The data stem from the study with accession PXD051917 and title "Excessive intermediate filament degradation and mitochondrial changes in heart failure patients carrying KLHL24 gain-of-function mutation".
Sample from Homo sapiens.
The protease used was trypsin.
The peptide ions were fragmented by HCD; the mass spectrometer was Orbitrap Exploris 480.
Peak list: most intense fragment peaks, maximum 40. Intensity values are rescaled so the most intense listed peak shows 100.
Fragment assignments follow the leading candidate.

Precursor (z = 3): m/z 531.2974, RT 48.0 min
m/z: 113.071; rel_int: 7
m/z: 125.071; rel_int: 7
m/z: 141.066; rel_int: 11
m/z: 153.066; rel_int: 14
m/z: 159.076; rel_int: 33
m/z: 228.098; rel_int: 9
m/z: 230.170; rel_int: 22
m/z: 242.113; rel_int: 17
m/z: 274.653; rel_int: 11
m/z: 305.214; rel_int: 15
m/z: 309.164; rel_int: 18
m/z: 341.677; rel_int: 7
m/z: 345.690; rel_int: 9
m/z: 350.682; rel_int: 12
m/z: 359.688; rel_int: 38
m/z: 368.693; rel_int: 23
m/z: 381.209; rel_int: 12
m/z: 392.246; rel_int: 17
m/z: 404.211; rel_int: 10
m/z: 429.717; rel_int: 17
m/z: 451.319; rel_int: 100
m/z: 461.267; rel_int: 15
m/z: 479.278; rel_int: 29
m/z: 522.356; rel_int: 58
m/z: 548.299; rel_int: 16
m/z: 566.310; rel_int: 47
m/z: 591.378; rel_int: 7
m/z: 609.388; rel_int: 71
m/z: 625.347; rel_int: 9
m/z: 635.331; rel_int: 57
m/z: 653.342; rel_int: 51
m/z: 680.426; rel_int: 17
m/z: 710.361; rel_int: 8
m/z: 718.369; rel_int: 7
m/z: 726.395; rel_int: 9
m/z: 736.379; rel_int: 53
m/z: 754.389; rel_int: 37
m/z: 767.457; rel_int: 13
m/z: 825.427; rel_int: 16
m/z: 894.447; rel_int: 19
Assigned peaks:
* 451.319 = y1 +K(tmtpro)
* 522.356 = y2 +A
* 609.388 = y3 +S
* 680.426 = y4 +A
* 767.457 = y5 +S
* 392.246 = b1 +(tmtpro)-S
* 479.278 = b2 +S
* 566.310 = b3 +S
* 653.342 = b4 +S
* 754.389 = b5 +T
* 825.427 = b6 +A
* 591.378 = y3-18
* 461.267 = b2-18
* 548.299 = b3-18
* 635.331 = b4-18
* 736.379 = b5-18
* 894.447 = b7-18
* 625.347 = a4
* 726.395 = a5
* 141.066 = internal AS-18
* 159.076 = internal AS
* 305.214 = tag ion
Likeliest peptide: (tmtpro)-SSSSTASASAK(tmtpro), 99%
Theoretical neutral mass: 1590.8710 Da | Mass error: -0.4 ppm | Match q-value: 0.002 | Protein match: Hydroxyacyl-coenzyme A dehydrogenase, mitochondrial (HADH, Q16836) | Protein's organism: Homo sapiens | Neutral mass: 1590.870 Da | Order not fixed by the main ion series: none